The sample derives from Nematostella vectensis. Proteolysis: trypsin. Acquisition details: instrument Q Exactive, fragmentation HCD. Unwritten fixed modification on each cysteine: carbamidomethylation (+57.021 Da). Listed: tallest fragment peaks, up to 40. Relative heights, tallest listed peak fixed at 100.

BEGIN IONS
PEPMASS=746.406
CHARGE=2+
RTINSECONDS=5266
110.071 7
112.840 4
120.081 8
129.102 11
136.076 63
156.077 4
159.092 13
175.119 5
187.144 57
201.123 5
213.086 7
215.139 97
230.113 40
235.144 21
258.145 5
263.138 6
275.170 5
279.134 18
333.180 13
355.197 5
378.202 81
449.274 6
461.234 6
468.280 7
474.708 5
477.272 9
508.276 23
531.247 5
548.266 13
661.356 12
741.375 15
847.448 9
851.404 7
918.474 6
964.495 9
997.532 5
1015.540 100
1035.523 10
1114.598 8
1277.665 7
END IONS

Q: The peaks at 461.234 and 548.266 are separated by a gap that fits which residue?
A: With a residue mass of 87.032, serine (S) matches the gap of 87.032.

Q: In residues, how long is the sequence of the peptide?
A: Length: 14 residues.

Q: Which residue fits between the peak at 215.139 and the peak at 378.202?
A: A residue mass of 163.063, that of tyrosine (Y), matches the observed gap of 163.063.

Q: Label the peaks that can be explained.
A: 275.17 y2+, 461.23 y4+, 548.27 y5+, 661.36 y6+, 847.45 y8+, 918.47 y9+, 1015.54 y10+, 508.28 y10++, 1114.60 y11+, 1277.67 y12+, 215.14 b2+, 378.20 b3+, 477.27 b4+, 129.10 y1-H2O+, 258.15 y2-NH3+, 531.25 y5-NH3+, 997.53 y10-H2O+, 187.14 a2+, 449.27 a4+, 201.12 internal-LS, 235.14 internal-YV-CO, 263.14 internal-YV, 355.20 internal-VPAS, 468.28 internal-PASVL, 136.08 immonium Y

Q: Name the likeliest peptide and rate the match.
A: TLYVPASVLSADQK (confident, 99%)